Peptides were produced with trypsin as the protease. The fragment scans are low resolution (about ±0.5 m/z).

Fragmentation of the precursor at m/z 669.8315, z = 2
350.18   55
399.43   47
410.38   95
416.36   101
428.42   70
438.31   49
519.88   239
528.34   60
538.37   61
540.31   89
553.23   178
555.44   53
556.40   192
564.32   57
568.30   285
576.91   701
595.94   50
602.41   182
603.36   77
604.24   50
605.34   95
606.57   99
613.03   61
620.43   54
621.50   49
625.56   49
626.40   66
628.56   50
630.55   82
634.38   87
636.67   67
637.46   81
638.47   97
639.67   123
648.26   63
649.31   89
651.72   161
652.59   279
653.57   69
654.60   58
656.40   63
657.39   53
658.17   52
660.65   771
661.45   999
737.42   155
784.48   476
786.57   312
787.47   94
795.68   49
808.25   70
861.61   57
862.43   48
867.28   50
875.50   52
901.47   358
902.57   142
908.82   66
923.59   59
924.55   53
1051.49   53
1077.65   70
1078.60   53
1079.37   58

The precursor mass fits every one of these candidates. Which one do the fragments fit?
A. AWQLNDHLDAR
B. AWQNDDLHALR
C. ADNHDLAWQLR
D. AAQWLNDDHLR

C: ADNHDLAWQLR.

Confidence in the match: secure
Assignments: 660.65 p-H2O++, 576.91 y9++, 901.47 y7, 786.57 y6, 519.88 y8++, 602.41 y4, 553.23 b5, 737.42 b7, 902.57 y7 isotope, 416.36 y3, 787.47 y6 isotope, 649.31 b6-NH3, 634.38 y10++, 603.36 y4 isotope, 656.40 y5-NH3, 648.26 b6-H2O, 923.59 b8, 1051.49 b9, 438.31 b4